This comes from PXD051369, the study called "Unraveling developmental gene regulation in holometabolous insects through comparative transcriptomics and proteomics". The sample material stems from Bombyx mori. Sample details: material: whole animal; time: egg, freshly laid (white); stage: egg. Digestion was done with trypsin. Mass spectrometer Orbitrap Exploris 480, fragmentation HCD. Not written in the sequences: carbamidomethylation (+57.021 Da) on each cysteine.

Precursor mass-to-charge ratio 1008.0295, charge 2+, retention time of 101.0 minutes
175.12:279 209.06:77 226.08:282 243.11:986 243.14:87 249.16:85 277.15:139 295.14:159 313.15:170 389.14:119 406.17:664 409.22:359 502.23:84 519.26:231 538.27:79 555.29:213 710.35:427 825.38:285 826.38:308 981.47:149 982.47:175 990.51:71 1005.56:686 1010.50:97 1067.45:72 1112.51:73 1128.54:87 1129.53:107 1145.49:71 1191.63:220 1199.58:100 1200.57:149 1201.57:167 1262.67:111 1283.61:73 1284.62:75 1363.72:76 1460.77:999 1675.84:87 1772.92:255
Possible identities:
1. GGKPSQPTAWPWTVAIYR (confidence 90%)
Mods: none | Mass error: +1.0 ppm | Bond coverage: 7 of 17 | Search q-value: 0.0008 | Source protein: Serine protease nudel (692672, A0A8R2C6P3) | Protein positions: 637-654 | Organism: Bombyx mori | Precursor neutral mass: 2014.044 Da | Peptide ends: one end was not made by the enzyme
Annotation:
* 1460.77 = y12
* 1005.56 = y8
* 409.22 = b5-H2O
* 175.12 = y1
* 1772.92 = y15
* 1191.63 = y9
* 555.29 = b6
* 313.15 = internal PSQ
* 295.14 = internal PSQ-H2O
* 1262.67 = y10
* 1010.50 = b10
* 243.14 = b3
* 538.27 = b6-NH3
* 1363.72 = y11